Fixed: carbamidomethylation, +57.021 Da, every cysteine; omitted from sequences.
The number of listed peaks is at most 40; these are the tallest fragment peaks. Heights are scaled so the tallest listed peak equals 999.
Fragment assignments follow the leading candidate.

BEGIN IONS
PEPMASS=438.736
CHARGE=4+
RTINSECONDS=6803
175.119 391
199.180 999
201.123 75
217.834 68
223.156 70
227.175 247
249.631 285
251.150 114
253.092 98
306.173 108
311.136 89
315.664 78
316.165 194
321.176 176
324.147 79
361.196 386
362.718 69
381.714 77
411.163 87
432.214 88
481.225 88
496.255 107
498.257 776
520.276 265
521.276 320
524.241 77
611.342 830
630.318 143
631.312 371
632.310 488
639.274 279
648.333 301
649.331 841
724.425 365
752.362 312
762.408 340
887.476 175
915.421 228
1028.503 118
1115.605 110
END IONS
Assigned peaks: y1 175.12; y2 361.20; y3 498.26; y3 2+ 249.63; y4 611.34; y4 2+ 306.17; y5 724.43; y5 2+ 362.72; y6 887.48; y8 1115.61; b5 524.24; b7 752.36; b9 1028.50; y3-NH3 481.23; int GTDH 411.16
Top hit: LGTDHIDLYLLHWR [0.99]
Modifications: none
Intensity explained: 41%
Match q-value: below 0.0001
From protein: Oxidoreductase (2,5-didehydrogluconate reductase) (Rmet_3081, Q1LIS3)
Position in protein: 100-113
Organism: Cupriavidus metallidurans
Observed mass: 1750.915 Da
Stretches of unproven order: L1-H5

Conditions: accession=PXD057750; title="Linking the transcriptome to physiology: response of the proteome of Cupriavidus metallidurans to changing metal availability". The specimen is from Cupriavidus metallidurans CH34. The sample: medium: Tris-buffered mineral salt medium with sodium gluconate. enzyme=trypsin. Fragment spectra were generated by HCD and measured on Orbitrap Exploris 480.